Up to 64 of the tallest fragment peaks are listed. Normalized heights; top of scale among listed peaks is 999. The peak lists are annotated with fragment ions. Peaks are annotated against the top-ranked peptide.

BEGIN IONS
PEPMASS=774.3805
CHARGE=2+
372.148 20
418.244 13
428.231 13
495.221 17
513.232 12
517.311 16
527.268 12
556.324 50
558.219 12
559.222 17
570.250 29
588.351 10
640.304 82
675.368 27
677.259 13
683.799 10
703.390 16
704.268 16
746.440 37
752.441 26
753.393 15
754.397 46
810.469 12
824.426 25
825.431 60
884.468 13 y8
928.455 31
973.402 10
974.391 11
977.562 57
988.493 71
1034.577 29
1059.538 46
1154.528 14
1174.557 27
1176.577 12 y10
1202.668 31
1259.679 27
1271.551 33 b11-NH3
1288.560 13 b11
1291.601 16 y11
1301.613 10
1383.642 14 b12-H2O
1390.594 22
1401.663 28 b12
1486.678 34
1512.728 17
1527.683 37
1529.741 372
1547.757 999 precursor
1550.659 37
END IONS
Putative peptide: QKDYETATLSEIK with a sodium ion in place of a proton (+21.982 Da) (unlocalised)
Probability correct: 40%
Other contenders: none
Observed mass: 1546.746 Da

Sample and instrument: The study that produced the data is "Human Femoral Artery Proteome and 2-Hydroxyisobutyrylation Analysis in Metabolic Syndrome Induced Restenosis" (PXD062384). The sample material stems from Homo sapiens. The protein sample was treated with trypsin for digestion. Mass spectrometer: timsTOF Pro. Fragment m/z values are singly charged equivalents where a charge could be assigned, and as recorded otherwise.